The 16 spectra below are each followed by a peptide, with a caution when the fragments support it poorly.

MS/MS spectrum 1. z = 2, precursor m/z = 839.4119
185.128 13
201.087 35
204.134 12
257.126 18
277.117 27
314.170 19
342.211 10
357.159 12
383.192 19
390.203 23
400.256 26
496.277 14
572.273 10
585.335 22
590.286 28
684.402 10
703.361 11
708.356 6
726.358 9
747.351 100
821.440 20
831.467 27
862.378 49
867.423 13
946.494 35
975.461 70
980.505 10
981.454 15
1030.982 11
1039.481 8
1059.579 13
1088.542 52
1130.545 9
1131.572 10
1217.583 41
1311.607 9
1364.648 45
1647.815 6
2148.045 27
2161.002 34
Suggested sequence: EAIFEIIDPEADTSK (firm)
Elemental formula: C74H116N16O28
Monoisotopic mass: 1676.8145 Da
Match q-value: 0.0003
Source protein: Sulfide:quinone oxidoreductase, mitochondrial (NEMVEDRAFT_v1g157740, A7REX4)
Explained peaks:
747.35: y(7)
975.46: y(9)
1088.54: y(10)
862.38: y(8)
1364.65: y(12)
1217.58: y(11)
201.09: b(2)
590.29: b(5)
277.12: FE internal
390.20: IFE internal
314.17: b(3)
185.13: AI internal
703.36: b(6)
572.27: b(5)-H2O

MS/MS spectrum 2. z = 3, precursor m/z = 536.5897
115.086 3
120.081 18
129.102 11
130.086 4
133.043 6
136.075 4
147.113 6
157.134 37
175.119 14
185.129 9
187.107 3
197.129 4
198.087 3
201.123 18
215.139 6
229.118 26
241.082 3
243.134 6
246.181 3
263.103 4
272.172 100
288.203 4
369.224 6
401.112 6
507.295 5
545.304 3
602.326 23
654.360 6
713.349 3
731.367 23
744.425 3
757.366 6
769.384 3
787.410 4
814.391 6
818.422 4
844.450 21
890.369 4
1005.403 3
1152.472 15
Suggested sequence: AIFDLDDKSESDPR (tentative)
Explained peaks:
272.17: y(2)
157.13: a(2)
229.12: DL internal
120.08: imm. F
201.12: DL-CO internal
175.12: y(1)
185.13: b(2)
263.10: FD internal

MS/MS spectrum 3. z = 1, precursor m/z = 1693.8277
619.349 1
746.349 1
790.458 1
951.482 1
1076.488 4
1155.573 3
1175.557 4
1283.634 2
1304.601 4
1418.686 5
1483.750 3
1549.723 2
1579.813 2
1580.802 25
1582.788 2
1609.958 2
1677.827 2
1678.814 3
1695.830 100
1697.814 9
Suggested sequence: DPSIQGFC[+57.0215]GIVEIMK (tentative)
Explained peaks:
619.35: y(5)

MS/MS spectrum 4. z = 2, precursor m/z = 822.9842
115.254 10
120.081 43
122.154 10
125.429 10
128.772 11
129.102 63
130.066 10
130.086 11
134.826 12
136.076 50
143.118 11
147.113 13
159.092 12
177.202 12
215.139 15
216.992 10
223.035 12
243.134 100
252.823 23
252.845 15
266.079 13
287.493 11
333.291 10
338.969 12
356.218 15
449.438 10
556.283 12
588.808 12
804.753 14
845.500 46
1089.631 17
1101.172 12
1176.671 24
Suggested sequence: LEILSMINVGLTTLK (good)
Elemental formula: C74H133N17O22S
Monoisotopic mass: 1643.9532 Da
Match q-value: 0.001
Source protein: Acidic leucine-rich nuclear phosphoprotein 32 family member A (NEMVEDRAFT_v1g104042, A7S469)
Explained peaks:
243.13: b(2)
129.10: y(1)-H2O
845.50: y(8)
1176.67: y(11)
1089.63: y(10)
215.14: a(2)
356.22: b(3)
147.11: y(1)
130.09: y(1)-NH3

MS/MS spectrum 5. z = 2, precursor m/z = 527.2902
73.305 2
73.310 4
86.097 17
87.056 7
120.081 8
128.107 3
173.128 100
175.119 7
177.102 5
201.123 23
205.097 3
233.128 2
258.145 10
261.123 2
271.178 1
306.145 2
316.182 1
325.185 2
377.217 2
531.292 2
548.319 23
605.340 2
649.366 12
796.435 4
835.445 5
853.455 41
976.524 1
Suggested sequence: SLGFTPYLR (firm)
Elemental formula: C50H76N12O13
Monoisotopic mass: 1052.5655 Da
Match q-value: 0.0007
Source protein: Vitellogenin (NEMVEDRAFT_v1g205229, A7S177)
Explained peaks:
173.13: a(2)
853.46: y(7)
548.32: y(4)
201.12: b(2)
86.10: imm. L/I
649.37: y(5)
258.15: b(3)
120.08: imm. F
175.12: y(1)
835.45: y(7)-H2O
177.10: GF-CO internal
796.44: y(6)
205.10: GF internal
531.29: y(4)-NH3
261.12: PY internal
306.15: GFT internal
233.13: PY-CO internal
325.19: y(5)++
316.18: y(5)-H2O++
271.18: y(2)-NH3

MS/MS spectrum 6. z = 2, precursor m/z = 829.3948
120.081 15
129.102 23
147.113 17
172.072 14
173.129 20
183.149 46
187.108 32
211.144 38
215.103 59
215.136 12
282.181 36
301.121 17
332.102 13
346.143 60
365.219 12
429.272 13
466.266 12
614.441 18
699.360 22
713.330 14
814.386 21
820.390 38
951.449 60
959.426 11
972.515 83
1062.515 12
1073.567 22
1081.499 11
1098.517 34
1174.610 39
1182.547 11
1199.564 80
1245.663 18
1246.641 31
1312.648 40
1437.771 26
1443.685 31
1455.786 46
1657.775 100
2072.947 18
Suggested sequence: DVMITFHDLGMNHK (firm)
Elemental formula: C72H112N20O21S2
Monoisotopic mass: 1656.7752 Da
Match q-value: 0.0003
Source protein: Protein NDRG3 (NEMVEDRAFT_v1g247562, A7SUY2)
Explained peaks:
1657.78: parent
1199.56: y(10)
346.14: b(3)
951.45: y(8)
215.10: b(2)
1312.65: y(11)
820.39: parent-H2O++
1098.52: y(9)
187.11: a(2)
1443.69: y(12)
129.10: y(1)-H2O
699.36: y(6)
814.39: y(7)
147.11: y(1)
120.08: imm. F
959.43: b(8)
1081.50: y(9)-NH3
1182.55: y(10)-NH3

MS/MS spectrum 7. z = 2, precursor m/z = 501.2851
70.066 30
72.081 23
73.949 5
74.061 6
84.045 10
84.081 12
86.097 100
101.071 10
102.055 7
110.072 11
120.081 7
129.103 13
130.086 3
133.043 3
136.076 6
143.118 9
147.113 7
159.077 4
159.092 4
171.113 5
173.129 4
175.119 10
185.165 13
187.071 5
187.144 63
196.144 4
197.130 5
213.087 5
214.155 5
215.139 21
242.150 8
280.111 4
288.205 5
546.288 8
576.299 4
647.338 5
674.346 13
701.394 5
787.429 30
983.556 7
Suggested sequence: QLLALDNSK (firm)
Elemental formula: C43H76N12O15
Monoisotopic mass: 1000.5553 Da
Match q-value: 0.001
Source protein: SAM domain-containing protein (NEMVEDRAFT_v1g222094, A7T481)
Explained peaks:
86.10: imm. L/I
129.10: y(1)-H2O
84.08: imm. K-NH3
84.05: imm. Q-NH3
101.07: a(1)
242.15: b(2)
147.11: y(1)
647.34: y(6)
214.16: a(2)
576.30: y(5)
130.09: y(1)-NH3

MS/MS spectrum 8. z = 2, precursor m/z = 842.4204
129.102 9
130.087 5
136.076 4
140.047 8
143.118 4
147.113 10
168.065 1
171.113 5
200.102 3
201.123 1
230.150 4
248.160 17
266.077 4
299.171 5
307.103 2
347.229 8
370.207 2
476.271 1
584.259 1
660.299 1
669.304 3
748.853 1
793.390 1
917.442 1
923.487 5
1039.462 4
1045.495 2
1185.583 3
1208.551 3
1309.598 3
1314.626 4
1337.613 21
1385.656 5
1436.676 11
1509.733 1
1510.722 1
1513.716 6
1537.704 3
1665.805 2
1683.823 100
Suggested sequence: VAQAEFDRQYEVTK (firm)
Elemental formula: C74H114N20O25
Monoisotopic mass: 1682.8264 Da
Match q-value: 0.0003
Source protein: Endophilin-B1 (NEMVEDRAFT_v1g169360, A7SDK8)
Explained peaks:
1683.82: parent
1337.61: b(11)
248.16: y(2)
1436.68: b(12)
147.11: y(1)
129.10: y(1)-H2O
347.23: y(3)
1513.72: y(12)
299.17: b(3)
923.49: y(7)
130.09: y(1)-NH3
1385.66: y(11)
171.11: b(2)
230.15: y(2)-H2O
136.08: imm. Y
143.12: a(2)
1314.63: y(10)
1537.70: b(13)
1185.58: y(9)
1208.55: b(10)
200.10: AQ internal
669.30: b(11)++
370.21: b(4)
1045.50: b(9)
748.85: y(12)-NH3++
1509.73: a(13)
201.12: VT internal
917.44: b(8)
476.27: y(4)
660.30: b(11)-H2O++

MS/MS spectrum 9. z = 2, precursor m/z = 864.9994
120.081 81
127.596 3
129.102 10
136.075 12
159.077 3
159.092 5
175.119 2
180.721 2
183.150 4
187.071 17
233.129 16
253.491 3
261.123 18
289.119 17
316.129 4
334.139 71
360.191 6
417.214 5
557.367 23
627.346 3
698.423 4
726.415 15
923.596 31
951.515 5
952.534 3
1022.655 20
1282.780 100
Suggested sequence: DAFIPYVGPIVPSILK (good)
Elemental formula: C85H133N17O21
Monoisotopic mass: 1727.9862 Da
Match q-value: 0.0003
Source protein: TOG domain-containing protein (NEMVEDRAFT_v1g168356, A7SAH1)
Explained peaks:
1282.78: y(12)
120.08: imm. F
334.14: b(3)
923.60: y(9)
557.37: y(5)
1022.66: y(10)
261.12: PY internal
187.07: b(2)
233.13: PY-CO internal
136.08: imm. Y
129.10: y(1)-H2O
360.19: PYV internal
417.21: PYVG internal
316.13: b(3)-H2O
698.42: y(13)++
627.35: PYVGPI internal
159.08: a(2)

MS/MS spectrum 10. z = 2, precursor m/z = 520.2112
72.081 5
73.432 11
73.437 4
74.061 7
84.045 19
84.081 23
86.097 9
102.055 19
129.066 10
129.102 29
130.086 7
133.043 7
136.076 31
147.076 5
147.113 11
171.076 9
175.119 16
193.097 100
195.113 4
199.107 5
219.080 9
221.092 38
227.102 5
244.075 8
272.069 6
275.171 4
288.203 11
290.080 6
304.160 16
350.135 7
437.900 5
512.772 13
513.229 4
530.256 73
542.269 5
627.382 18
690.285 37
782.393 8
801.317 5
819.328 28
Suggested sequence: GYEC[+57.0215]PEER (firm)
Elemental formula: C42H62N12O17S
Monoisotopic mass: 1038.4077 Da
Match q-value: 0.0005
Explained peaks:
193.10: a(2)
530.26: y(4)
221.09: b(2)
690.29: y(5)
136.08: imm. Y
819.33: y(6)
84.05: imm. E-H2O
102.06: imm. E
175.12: y(1)
304.16: y(2)
350.14: b(3)
133.04: imm. C(cam)
290.08: EC[+57.0215] internal
272.07: EC[+57.0215]-H2O internal
227.10: PE internal
801.32: y(6)-H2O
199.11: PE-CO internal
513.23: y(4)-NH3

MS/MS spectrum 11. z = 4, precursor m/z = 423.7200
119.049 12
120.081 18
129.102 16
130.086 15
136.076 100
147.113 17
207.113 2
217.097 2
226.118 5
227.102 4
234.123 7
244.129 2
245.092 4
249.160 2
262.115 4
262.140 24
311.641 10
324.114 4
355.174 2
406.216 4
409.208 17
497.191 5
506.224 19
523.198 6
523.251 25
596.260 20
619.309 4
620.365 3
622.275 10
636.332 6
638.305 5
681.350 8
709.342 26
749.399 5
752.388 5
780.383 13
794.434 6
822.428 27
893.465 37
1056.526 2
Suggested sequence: AC[+57.0215]QHVILAYLNFDK (firm)
Elemental formula: C77H118N20O21S
Monoisotopic mass: 1690.8501 Da
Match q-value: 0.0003
Source protein: Vitellogenin (NEMVEDRAFT_v1g205229, A7S177)
Explained peaks:
136.08: imm. Y
893.47: b(8)
822.43: b(7)
709.34: b(6)
523.25: y(4)
262.14: y(2)
596.26: b(5)
506.22: y(4)-NH3
120.08: imm. F
147.11: y(1)
409.21: y(3)
129.10: y(1)-H2O
130.09: y(1)-NH3
681.35: a(6)
794.43: a(7)
636.33: y(5)
497.19: b(4)
619.31: y(5)-NH3
1056.53: b(9)
244.13: y(2)-H2O
355.17: b(6)++

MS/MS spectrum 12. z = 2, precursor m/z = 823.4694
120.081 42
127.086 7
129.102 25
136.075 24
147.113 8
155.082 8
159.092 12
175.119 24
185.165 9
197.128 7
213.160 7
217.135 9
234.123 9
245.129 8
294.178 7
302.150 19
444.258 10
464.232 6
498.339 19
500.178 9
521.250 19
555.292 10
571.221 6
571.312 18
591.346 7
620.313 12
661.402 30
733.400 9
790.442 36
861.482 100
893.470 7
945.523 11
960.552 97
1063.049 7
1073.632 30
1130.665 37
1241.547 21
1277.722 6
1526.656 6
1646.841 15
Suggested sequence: LTGPFGLVAEYPLLR (firm)
Elemental formula: C79H124N18O20
Monoisotopic mass: 1644.9239 Da
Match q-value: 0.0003
Explained peaks:
861.48: y(7)
960.55: y(8)
120.08: imm. F
1130.67: y(10)
790.44: y(6)
1073.63: y(9)
661.40: y(5)
175.12: y(1)
136.08: imm. Y
498.34: y(4)
302.15: GPF internal
555.29: b(6)-H2O
217.14: PF-CO internal
185.17: LV-CO internal
155.08: GP internal
245.13: PF internal
213.16: LV internal
197.13: b(2)-H2O
127.09: GP-CO internal
1277.72: y(11)

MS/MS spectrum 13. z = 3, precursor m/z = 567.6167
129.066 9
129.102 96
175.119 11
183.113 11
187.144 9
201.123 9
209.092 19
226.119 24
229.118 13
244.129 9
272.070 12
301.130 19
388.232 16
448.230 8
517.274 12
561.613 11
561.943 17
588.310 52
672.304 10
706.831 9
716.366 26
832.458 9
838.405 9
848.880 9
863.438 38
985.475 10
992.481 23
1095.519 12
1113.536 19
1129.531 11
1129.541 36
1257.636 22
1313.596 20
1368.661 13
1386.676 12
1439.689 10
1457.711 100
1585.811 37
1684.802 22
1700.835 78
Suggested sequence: DKAEKHEFQAEVNR (firm)
Elemental formula: C72H113N23O25
Monoisotopic mass: 1699.8278 Da
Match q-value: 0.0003
Source protein: Histidine kinase/HSP90-like ATPase domain-containing protein (NEMVEDRAFT_v1g181671, A7RT97)
Explained peaks:
1457.71: y(12)
1700.84: parent
588.31: y(5)
863.44: y(7)
1585.81: y(13)
1129.54: y(9)
716.37: y(6)
226.12: b(2)-H2O
992.48: y(8)
1257.64: y(10)
1113.54: b(9)
561.94: parent-NH3+++
388.23: y(3)
229.12: EV internal
1368.66: y(11)-H2O
517.27: y(4)
1386.68: y(11)
1095.52: b(9)-H2O
175.12: y(1)
561.61: parent-H2O+++
985.48: b(8)
1439.69: y(12)-H2O
838.41: b(7)
244.13: b(2)
201.12: EV-CO internal

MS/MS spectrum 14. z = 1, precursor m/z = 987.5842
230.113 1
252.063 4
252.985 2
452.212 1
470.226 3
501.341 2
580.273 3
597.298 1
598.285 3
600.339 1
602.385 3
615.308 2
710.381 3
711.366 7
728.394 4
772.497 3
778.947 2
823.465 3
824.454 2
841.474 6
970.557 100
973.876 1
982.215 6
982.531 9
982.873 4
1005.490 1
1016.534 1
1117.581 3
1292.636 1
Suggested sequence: QSGLTQLLK (firm)
Elemental formula: C43H78N12O14
Monoisotopic mass: 986.5760 Da
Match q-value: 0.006
Source protein: Oligomycin sensitivity conferral protein (NEMVEDRAFT_v1g94346, A7RV43)
Explained peaks:
970.56: parent-NH3
711.37: b(7)-NH3
841.47: b(8)
728.39: b(7)
823.47: b(8)-H2O
598.29: b(6)-NH3
602.39: y(5)
772.50: y(7)
470.23: b(5)-NH3
710.38: b(7)-H2O
501.34: y(4)
615.31: b(6)
824.45: b(8)-NH3
597.30: b(6)-H2O
230.11: TQ internal

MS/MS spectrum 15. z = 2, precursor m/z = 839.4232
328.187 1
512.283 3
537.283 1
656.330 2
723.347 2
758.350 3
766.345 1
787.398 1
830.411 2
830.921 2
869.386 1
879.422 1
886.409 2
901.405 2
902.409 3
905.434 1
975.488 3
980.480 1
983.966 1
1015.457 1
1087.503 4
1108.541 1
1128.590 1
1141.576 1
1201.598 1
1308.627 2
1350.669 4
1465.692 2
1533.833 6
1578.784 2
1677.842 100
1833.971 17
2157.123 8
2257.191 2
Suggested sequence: VLDLEQEKGEWGFK (good)
Elemental formula: C77H116N18O24
Monoisotopic mass: 1676.8410 Da
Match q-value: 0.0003
Source protein: COP9 signalosome complex subunit 2 (NEMVEDRAFT_v1g160233, A7RLS7)
Explained peaks:
1677.84: parent
1350.67: y(11)
1465.69: y(12)
830.92: parent-NH3++
723.35: y(6)
1578.78: y(13)
328.19: b(3)
537.28: y(4)
1108.54: y(9)
980.48: y(8)
1141.58: b(10)

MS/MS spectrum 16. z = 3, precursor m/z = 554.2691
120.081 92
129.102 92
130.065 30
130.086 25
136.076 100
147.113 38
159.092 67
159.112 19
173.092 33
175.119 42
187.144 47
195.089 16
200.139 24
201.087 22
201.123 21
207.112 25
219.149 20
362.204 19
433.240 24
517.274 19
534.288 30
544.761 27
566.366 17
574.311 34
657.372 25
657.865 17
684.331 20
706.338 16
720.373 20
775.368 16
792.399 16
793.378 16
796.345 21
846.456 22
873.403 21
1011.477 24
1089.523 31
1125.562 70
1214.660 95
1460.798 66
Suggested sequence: QVLHNMSMWTATNK (good)
Elemental formula: C71H113N21O21S2
Monoisotopic mass: 1659.7861 Da
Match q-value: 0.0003
Source protein: Replication factor C subunit 1 (NEMVEDRAFT_v1g132328, A7SUL3)
Explained peaks:
129.10: y(1)-H2O
159.09: imm. W
147.11: y(1)
574.31: b(5)-H2O
173.09: y(3)-NH3++
534.29: y(5)
130.09: y(1)-NH3
200.14: a(2)
433.24: y(4)
720.37: y(6)
362.20: y(3)
706.34: b(6)-NH3

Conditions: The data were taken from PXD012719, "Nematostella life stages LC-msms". Organism of origin: Nematostella vectensis. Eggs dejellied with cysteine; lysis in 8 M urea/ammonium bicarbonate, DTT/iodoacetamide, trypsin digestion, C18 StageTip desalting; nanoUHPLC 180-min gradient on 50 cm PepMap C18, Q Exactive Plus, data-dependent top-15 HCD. Proteolysis: trypsin. Multiply charged fragments may be listed at their singly charged m/z, since the data were charge-deconvoluted.